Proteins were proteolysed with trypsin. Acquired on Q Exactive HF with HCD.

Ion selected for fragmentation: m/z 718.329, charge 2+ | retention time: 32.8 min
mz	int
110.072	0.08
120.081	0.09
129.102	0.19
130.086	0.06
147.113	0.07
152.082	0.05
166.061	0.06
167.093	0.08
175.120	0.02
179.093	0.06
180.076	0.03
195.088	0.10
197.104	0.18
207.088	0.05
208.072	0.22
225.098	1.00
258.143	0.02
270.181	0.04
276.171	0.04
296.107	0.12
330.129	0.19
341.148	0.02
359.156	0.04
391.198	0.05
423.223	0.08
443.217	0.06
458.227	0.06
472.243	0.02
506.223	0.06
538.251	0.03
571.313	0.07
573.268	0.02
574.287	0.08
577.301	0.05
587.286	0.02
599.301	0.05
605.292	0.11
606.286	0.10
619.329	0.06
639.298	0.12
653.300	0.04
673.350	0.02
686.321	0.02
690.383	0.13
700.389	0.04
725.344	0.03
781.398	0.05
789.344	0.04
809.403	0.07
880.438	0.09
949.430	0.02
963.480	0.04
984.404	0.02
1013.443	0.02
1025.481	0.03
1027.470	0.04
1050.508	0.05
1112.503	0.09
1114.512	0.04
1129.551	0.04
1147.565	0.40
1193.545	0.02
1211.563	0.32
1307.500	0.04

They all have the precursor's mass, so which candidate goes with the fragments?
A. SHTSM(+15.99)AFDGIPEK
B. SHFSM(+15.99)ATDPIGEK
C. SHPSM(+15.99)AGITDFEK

C, that is, SHPSM(+15.99)AGITDFEK.

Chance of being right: 99%
Fragment ions: imm. H at 110.072, imm. F at 120.081, y1-H2O at 129.102, y1-NH3 at 130.086, y1 at 147.113, a2 at 197.104, b2-H2O at 207.088, b2 at 225.098, y2-H2O at 258.143, y3 at 423.223, y4 at 538.251, int(PSM(+15.99)AGI) at 573.268, y11-CH4SO++ at 574.287, y11++ at 606.286, y5 at 639.298, y7 at 809.403, y8 at 880.438, b10-CH4SO at 949.430, y9-CH4SO at 963.480, b10 at 1013.443, y9 at 1027.470, y10-CH4SO at 1050.508, y10 at 1114.512, y11-CH4SO at 1147.565, y11-H2O at 1193.545, y11 at 1211.563